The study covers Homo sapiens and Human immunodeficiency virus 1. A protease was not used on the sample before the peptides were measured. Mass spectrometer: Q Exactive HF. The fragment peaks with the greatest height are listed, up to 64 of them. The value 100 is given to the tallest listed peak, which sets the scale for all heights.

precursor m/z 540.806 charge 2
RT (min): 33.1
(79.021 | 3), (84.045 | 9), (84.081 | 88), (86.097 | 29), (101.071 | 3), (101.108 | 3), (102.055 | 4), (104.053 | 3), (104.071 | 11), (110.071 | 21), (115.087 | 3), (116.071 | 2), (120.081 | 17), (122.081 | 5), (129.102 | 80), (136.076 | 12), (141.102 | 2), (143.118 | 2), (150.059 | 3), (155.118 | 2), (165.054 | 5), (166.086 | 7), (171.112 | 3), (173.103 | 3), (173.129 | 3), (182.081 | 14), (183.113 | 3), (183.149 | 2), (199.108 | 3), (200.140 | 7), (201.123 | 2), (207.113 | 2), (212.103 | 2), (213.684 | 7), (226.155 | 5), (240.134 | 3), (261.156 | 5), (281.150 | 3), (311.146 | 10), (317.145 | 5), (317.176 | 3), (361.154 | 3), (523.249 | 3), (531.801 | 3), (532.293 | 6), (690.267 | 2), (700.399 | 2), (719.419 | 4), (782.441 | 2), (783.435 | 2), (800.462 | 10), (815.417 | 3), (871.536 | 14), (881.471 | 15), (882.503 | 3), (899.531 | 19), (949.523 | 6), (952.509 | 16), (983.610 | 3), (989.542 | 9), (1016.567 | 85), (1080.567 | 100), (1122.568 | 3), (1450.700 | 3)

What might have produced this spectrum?
KATERTLVY
Match confidence: high, 99%

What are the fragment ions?
84.045: immonium E-H2O, 84.081: immonium K-NH3, 86.097: immonium L/I, 101.108: a1, 102.055: immonium E, 136.076: immonium Y, 182.081: y1, 183.113: b2-NH3, 200.140: b2, 281.150: y2, 531.801: parent-H2O^2, 532.293: parent-NH3^2, 783.435: b7-NH3, 800.462: b7, 871.536: a8, 881.471: y7, 882.503: b8-NH3, 899.531: b8, 952.509: y8